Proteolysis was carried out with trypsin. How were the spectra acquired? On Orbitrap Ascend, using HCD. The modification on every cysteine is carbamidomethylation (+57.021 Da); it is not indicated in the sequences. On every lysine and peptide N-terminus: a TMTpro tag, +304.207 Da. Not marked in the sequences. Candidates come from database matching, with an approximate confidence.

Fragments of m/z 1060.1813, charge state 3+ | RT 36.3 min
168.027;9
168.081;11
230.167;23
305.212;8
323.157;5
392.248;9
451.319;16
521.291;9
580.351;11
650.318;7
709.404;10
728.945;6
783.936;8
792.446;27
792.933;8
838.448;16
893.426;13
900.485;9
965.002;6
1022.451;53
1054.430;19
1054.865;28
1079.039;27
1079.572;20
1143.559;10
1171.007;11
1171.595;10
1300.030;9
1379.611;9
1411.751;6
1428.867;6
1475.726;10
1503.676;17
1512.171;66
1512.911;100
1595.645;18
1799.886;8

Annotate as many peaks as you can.
451.319 y1+ +K, 580.351 y2+ +E, 709.404 y3+ +E, 838.448 y4+ +E, 792.446 y8++, 900.485 y10++ +TD, 965.002 y11++ +E, 1079.039 y13++ +PM, 1143.559 y14++ +E, 392.248 b1+ +S, 521.291 b2+ +E, 893.426 b5+ +ENE, 1022.451 b6+ +E, 1379.611 b9+ +PME, 1595.645 b11+ +TD, 783.936 y8-NH3++, 305.212 intact tag

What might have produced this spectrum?
  SEENEEPMETDQNAKEEEK - 0.99

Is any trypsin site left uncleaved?
Cleavage was missed after K15, for a total of 1.

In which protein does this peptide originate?
Heat shock 70 kDa protein 4 (HSPA4, P34932, Homo sapiens), residues 503 to 521.